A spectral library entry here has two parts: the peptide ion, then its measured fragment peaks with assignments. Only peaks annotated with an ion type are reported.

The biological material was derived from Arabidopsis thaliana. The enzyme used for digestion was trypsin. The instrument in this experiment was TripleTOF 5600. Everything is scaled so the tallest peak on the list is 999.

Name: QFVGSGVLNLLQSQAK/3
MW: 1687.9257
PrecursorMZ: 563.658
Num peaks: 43
101.071 21 a1
129.101 18 y1-H2O
147.114 14 y1
200.141 37 y2-H2O
216.099 28 int. QS
218.149 49 y2
228.135 99 int. LN
242.149 42 int. LQ
248.140 44 a2
258.124 29 b2-H2O
259.110 15 b2-NH3
276.134 35 b2
287.137 26 int. SQA
301.151 36 int. VGSG
326.148 20 int. QSQ-H2O
328.199 32 y3-H2O
329.185 53 y3-NH3
341.217 46 int. LNL
344.160 29 int. QSQ
346.208 52 y3
357.193 25 b3-H2O
358.178 55 b3-NH3
375.203 53 b3
415.199 96 b4-NH3
433.241 279 y4
501.246 22 b5-H2O
543.290 85 y5-H2O
544.274 214 y5-NH3
548.287 21 a6
558.267 72 b6-H2O
559.257 64 b6-NH3
561.300 482 y5
576.279 98 b6
657.338 323 b7-H2O
674.383 999 y6
770.429 111 b8-H2O
787.467 311 y7
901.515 499 y8
902.479 27 b9
997.554 41 b10-H2O
997.559 128 y9-NH3
1014.596 41 y9
1015.569 31 b10
Match probability: 0.99

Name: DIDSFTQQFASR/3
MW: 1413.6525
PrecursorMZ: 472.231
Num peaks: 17
120.080 569 imm. F
201.122 573 a2
262.152 262 y2
333.189 723 y3
344.142 266 b3
480.257 999 y4
560.236 112 b5-H2O
584.771 113 y10-H2O 2+
591.293 262 y5-NH3
608.314 839 y5
661.275 112 b6-H2O
719.344 150 y6-NH3
736.379 300 y6
789.329 75 b7-H2O
837.420 450 y7
966.466 75 y8-H2O
984.504 76 y8
Match probability: 0.99

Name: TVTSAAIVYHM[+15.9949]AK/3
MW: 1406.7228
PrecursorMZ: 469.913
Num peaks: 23
136.075 58 imm. Y
173.129 822 a2
201.123 225 b2
242.112 198 int. TSA-H2O
260.123 141 int. TSA
365.188 142 y3
371.191 58 b4-H2O
400.199 82 int. VYH
439.228 81 y7 2+
448.162 58 int. YHM[+15.9949]
502.247 210 y4
510.272 189 y9 2+
513.269 69 b6-H2O
595.305 70 y11-H2O 2+
665.308 503 y5
700.379 316 y6-CH4SO
764.379 635 y6
877.455 308 y7
884.503 140 y8-CH4SO
948.497 208 y8
1019.524 46 y9
1106.563 35 y10
1207.624 999 y11
Match probability: 0.99

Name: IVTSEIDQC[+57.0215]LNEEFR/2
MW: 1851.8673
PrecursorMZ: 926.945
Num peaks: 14
213.160 182 b2
451.233 182 y3
530.274 182 b5
625.359 182 b6-H2O
694.312 463 y5
807.404 272 y6
886.453 183 b8
1078.473 272 y8-NH3
1095.495 775 y8
1193.502 182 y9-NH3
1323.589 999 y10
1452.671 454 y11
1539.660 641 y12
1623.682 182 y13-NH3
Match probability: 0.99